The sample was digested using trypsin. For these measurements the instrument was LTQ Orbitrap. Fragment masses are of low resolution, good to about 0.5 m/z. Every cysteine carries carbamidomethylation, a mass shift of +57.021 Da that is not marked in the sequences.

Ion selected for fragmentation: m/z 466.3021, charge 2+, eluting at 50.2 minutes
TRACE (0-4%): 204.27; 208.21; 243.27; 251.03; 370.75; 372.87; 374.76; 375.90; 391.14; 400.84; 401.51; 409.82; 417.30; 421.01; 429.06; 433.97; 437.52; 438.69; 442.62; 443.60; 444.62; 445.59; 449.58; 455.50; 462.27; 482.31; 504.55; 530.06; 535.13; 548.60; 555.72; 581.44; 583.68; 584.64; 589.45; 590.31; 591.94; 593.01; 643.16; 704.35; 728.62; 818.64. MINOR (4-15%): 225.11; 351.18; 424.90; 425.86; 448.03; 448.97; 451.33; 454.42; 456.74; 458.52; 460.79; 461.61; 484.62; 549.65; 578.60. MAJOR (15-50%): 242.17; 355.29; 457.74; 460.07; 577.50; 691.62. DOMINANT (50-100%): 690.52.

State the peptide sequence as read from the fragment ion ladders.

A neutral mass of 930.590 Da follows from the precursor at m/z 466.3021 with charge 2+.

y series, read from the C-terminus, beginning at water plus a proton (19.018):
y ion 351.18: +332.16 = a gap, not read here
y ion 577.50: +226.32 = maybe E + P, or L/I + L/I; order not shown
y ion 690.52: +113.02 = L/I
y ion 818.64: +128.12 = K/Q
Taking the last y ion from MH+ leaves 112.96 = L/I

b series (read from the N-terminus; start 1.007, a proton):
b2 242.17: +241.16 = maybe K/Q + L/I; order not shown
b3 355.29: +113.12 = L/I
b5 581.44: +226.15 = maybe E + P, or L/I + L/I; order not shown
b6 728.62: +147.18 = F
The whole peptide (MH+ - H2O) lies 184.97 above the last b ion, matching maybe A + N, or G + K/Q; order not shown

From these steps alone: L(K/Q)L<gap 226.15>F<gap 184.97>. Any L could be I.

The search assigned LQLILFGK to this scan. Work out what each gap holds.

226.15: IL, 226.168 by calculation
184.97: GK, 185.116 by calculation
Total: 930.590 Da calculated, 930.590 Da from the precursor.

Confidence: very high
Peak identities: 690.52 -> y6, 242.17 -> b2, 691.62 -> y6 iso1, 577.50 -> y5, 355.29 -> b3, 225.11 -> b2-NH3, 351.18 -> y3, 451.33 -> b4-NH3, 578.60 -> y5 iso1, 581.44 -> b5, 409.82 -> y7²⁺, 818.64 -> y7, 728.62 -> b6